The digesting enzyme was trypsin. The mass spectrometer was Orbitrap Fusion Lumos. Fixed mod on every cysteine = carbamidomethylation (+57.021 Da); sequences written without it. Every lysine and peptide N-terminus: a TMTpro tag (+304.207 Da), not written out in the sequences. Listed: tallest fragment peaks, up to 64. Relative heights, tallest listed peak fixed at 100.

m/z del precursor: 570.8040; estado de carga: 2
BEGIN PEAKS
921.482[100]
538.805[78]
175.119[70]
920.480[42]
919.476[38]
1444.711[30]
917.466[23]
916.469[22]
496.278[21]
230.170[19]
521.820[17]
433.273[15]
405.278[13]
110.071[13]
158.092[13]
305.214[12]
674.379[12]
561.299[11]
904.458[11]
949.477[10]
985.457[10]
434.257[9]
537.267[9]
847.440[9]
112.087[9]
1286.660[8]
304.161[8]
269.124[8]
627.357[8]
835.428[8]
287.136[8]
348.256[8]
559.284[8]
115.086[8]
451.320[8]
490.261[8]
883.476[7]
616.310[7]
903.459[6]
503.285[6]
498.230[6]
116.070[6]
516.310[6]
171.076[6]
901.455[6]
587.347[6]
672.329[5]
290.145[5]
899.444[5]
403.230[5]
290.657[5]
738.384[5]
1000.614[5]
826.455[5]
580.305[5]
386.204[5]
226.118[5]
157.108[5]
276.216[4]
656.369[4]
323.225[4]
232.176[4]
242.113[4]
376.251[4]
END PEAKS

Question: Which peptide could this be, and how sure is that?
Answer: QM(ox)ASVER
Confidence: confident

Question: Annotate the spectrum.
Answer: 538.805 precursor-CH4SO 2+, 175.119 y1, 433.273 b1, 405.278 a1, 158.092 y1-NH3, 305.214 whole tag, 674.379 b4-CH4SO, 561.299 y5, 112.087 Imm-R-NH3, 304.161 y2, 287.136 y2-NH3, 490.261 y4, 516.310 b2-CH4SO, 587.347 b3-CH4SO, 403.230 y3, 738.384 b4, 580.305 b2, 386.204 y3-NH3, 157.108 y1-H2O

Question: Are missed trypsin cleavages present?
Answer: Zero.

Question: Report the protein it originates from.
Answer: RAB6-interacting golgin (Gorab, Q8BRM2), residues 303 to 309.